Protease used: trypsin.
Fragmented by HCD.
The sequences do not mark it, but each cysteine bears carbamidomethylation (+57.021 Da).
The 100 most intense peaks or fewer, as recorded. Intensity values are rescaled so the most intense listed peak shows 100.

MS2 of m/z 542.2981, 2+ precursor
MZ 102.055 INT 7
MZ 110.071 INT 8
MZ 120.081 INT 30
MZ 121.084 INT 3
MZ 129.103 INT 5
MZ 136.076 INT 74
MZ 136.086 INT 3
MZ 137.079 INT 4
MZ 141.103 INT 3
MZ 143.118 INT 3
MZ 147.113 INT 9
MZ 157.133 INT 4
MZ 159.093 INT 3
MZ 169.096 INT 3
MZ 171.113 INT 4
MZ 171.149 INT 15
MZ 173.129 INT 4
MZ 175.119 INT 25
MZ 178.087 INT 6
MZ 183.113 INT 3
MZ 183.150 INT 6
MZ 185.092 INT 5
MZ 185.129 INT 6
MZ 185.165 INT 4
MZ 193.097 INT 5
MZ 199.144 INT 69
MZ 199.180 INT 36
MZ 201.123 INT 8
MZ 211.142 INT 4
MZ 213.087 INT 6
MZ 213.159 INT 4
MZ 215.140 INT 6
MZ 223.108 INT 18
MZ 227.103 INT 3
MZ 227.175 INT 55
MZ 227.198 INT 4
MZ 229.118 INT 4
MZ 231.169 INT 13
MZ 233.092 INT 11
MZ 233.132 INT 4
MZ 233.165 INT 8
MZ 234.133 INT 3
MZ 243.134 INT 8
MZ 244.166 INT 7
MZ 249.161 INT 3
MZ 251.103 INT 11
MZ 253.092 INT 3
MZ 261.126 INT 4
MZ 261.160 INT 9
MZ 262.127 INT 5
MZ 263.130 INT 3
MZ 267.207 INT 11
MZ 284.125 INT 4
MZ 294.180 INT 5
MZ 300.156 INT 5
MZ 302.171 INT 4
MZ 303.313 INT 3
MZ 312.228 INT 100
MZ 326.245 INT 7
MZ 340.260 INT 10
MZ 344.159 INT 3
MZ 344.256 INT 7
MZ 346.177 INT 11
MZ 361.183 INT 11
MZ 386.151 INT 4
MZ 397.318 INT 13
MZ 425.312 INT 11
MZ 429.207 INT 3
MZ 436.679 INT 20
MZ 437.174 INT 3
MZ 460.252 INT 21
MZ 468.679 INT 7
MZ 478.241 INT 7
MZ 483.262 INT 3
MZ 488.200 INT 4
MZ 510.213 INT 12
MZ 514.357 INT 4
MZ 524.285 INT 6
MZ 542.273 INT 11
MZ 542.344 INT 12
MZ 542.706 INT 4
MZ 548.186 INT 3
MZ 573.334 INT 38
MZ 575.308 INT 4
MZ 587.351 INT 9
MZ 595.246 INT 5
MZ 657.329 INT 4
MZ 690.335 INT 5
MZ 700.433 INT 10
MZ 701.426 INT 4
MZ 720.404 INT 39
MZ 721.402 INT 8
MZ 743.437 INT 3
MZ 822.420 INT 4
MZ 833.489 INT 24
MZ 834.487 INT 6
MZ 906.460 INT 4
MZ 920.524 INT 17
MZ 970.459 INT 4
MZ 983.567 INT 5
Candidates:
#1 YSLFLVADR, almost certain, 99%
PTMs: none
Elemental formula: C51H78N12O14
Calculated mass: 1082.5760 Da
Error: +5.2 ppm
Matched intensity: 33%
Precursor neutral mass: 1082.582 Da
Specificity: one end was not made by the enzyme
Assignments:
| m/z | ion |
|---|---|
| 120.08 | imm F |
| 121.08 | imm F M+1 |
| 136.08 | imm Y |
| 137.08 | imm Y M+1 |
| 175.12 | y1 |
| 223.11 | a2 |
| 233.09 | b2-18 |
| 251.10 | b2 |
| 344.16 | y3-17 |
| 346.18 | b3-18 |
| 361.18 | y3 |
| 460.25 | y4 |
| 573.33 | y5 |
| 720.40 | y6 |
| 721.40 | y6 M+1 |
| 833.49 | y7 |
| 834.49 | y7 M+1 |
| 920.52 | y8 |